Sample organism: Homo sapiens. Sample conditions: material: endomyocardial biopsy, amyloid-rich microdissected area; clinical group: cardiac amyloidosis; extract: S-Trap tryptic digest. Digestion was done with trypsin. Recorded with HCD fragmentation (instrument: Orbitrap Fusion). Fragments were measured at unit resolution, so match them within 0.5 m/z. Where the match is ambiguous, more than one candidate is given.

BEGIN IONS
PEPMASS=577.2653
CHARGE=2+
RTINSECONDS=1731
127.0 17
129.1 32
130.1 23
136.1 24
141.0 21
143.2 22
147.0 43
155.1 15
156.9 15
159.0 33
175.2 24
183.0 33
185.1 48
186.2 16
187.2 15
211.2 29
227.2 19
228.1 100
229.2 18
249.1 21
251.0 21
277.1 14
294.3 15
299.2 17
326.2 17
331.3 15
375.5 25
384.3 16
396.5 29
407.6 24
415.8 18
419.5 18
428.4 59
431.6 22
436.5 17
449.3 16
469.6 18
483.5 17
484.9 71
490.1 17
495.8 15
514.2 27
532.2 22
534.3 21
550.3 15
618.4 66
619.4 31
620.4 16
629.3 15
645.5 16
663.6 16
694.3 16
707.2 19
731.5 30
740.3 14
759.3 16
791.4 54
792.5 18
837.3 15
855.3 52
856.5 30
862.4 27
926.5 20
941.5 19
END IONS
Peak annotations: 147.0 y1 +K, 514.2 y4 +GYM(+15.99), 629.3 y5 +N(+0.98), 855.3 y7 +PE, 428.4 y7^2+, 926.5 y8 +A, 228.1 b2 +LN, 299.2 b3 +A, 129.1 y1-H2O, 277.1 y2-NH3, 740.3 y6-H2O, 837.3 y7-H2O, 211.2 b2-NH3, 136.1 imm. Y, 856.5 y7 isotope
Peptide candidates:
  LNAPEN(+0.98)GYM(+15.99)K, 0.99
Chemical formula: C49H76N12O18S | Calculated monoisotopic mass: 1152.5121 Da | Precursor mass error: +3.4 ppm | Share of listed intensity explained: 30% | Bond coverage: 5 of 9 | Residues whose order the peaks leave open: L1-N2, P4-E5, G7-M9